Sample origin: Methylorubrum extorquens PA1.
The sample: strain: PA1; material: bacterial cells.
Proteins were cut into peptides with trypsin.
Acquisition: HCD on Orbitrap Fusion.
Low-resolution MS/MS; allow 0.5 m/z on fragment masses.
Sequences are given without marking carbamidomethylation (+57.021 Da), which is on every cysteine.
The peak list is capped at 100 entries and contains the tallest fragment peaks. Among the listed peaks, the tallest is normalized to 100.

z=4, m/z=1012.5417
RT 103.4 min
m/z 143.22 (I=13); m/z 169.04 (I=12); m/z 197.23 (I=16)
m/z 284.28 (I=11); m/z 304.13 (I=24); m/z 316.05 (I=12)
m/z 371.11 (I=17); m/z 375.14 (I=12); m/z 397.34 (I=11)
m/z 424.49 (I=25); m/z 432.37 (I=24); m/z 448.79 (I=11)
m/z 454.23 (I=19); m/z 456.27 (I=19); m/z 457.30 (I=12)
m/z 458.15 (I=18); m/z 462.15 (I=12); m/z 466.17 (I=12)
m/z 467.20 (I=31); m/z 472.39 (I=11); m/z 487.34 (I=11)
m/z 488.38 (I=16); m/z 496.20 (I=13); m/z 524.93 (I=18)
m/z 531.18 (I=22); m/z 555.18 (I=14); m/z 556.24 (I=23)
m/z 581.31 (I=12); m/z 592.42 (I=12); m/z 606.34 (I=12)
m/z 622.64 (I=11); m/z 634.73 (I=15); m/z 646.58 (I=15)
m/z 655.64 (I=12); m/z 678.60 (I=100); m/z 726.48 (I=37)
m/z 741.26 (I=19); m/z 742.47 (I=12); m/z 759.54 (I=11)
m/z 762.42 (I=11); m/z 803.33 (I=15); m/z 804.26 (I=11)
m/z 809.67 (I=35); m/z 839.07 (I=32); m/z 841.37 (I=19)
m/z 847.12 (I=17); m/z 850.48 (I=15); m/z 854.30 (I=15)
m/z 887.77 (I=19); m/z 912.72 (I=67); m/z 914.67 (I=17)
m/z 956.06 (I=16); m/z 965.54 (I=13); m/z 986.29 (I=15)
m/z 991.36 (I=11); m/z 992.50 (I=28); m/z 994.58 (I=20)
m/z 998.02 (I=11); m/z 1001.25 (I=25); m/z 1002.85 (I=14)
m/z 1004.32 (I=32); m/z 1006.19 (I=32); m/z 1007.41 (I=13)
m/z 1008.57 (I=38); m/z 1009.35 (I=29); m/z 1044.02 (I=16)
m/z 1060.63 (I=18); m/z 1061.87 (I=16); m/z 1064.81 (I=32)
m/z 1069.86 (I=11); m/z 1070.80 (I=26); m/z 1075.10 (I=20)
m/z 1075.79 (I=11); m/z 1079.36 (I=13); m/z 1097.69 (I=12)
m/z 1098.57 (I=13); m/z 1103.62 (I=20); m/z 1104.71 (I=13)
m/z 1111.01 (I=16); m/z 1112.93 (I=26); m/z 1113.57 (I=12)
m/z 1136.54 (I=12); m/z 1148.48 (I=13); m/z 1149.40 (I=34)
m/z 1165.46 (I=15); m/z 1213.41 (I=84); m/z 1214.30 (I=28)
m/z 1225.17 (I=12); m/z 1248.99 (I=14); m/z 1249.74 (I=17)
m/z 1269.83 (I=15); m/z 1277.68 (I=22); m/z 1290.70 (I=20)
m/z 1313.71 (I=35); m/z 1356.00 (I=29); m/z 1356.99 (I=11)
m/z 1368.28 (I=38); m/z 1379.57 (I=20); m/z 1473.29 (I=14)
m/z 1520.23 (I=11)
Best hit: [Carbamyl]-IFAGVDVTKEPIPVLPTVHYNMGGIPTNFHGEVLTLK - 40%
Precursor neutral mass: 4046.138 Da
Fragment matches:
ion	m/z
b2	304.13
b3	375.14
b4	432.37
b5	531.18
y12++	678.60
y7	759.54
y23+++	847.12
y17++	914.67
y19++	1064.81
b10	1103.62
b10 iso1	1104.71
b20++	1111.01
y22++	1213.41
y35+++	1248.99
y23++	1269.83
b12	1313.71